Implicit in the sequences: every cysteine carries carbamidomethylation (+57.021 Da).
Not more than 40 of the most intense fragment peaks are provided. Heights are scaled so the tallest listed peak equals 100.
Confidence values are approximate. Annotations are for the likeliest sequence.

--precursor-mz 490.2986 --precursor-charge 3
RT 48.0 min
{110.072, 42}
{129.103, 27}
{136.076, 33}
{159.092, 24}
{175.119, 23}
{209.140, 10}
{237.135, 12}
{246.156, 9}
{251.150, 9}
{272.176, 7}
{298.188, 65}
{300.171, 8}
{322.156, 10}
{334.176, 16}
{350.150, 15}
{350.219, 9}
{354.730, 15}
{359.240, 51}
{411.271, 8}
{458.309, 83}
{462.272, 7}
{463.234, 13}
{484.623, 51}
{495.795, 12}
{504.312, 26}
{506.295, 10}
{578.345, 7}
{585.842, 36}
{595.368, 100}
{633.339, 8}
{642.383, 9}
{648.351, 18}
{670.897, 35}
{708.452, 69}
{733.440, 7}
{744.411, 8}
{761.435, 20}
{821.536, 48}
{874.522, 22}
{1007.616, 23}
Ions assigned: 175.12 = y1+ +R, 246.16 = y2+ +A, 359.24 = y3+ +I, 458.31 = y4+ +V, 595.37 = y5+ +H, 298.19 = y5++, 708.45 = y6+ +L, 354.73 = y6++, 821.54 = y7+ +L, 411.27 = y7++, 1007.62 = y8+ +W, 504.31 = y8++, 585.84 = y9++ +Y, 642.38 = y10++ +L, 670.90 = y11++ +G, 462.27 = b4+, 648.35 = b5+ +W, 761.44 = b6+ +L, 874.52 = b7+ +L, 506.30 = b8++ +H, 578.35 = y5-NH3+, 495.80 = y8-NH3++, 744.41 = b6-NH3+, 733.44 = a6+, 484.62 = precursor-NH3+++, 209.14 = internal HV-CO, 237.14 = internal HV, 251.15 = internal LH, 272.18 = internal WL-CO, 300.17 = internal WL, 322.16 = internal YW-CO, 334.18 = internal GLY, 350.15 = internal YW, 350.22 = internal LHV, 463.23 = internal LYW, 110.07 = immonium H, 136.08 = immonium Y, 159.09 = immonium W
Candidate: KGLYWLLHVIAR (confidence 0.99)
Modifications: none
Calculated monoisotopic mass: 1467.8714 Da
Bond coverage: 11 of 11
From protein: ADP-ribosylation factor-like protein 13B (ARL13B, Q3SXY8)
Residues: 181-192
Organism: Homo sapiens
Observed mass: 1467.874 Da

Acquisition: The origin of the sample is Homo sapiens. Protease for the digest: trypsin. Fragmentation: HCD.